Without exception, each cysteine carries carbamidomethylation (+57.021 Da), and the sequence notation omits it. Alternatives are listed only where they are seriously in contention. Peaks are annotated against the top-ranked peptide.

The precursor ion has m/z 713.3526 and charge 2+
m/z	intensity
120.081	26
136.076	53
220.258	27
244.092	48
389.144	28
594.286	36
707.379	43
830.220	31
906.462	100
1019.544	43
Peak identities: 120.081: imm F, 136.076: imm Y, 244.092: b2, 389.144: b3-H2O, 594.286: y6, 707.379: y7, 906.462: y9, 1019.544: y10
Putative IDs:
  ENYLAQIDAGGFK 90%
Theoretical neutral mass: 1424.6936 Da; Intensity explained: 87%; Cleavages seen: 5 of 12; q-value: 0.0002; Precursor neutral mass: 1424.691 Da; Residues the ladder does not order: E1-N2, A5-Q6, D8-K13

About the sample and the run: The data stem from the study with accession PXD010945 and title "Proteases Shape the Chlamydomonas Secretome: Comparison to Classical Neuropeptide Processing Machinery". Sample species: Chlamydomonas reinhardtii. The protease used was trypsin. MS used: Orbitrap Fusion.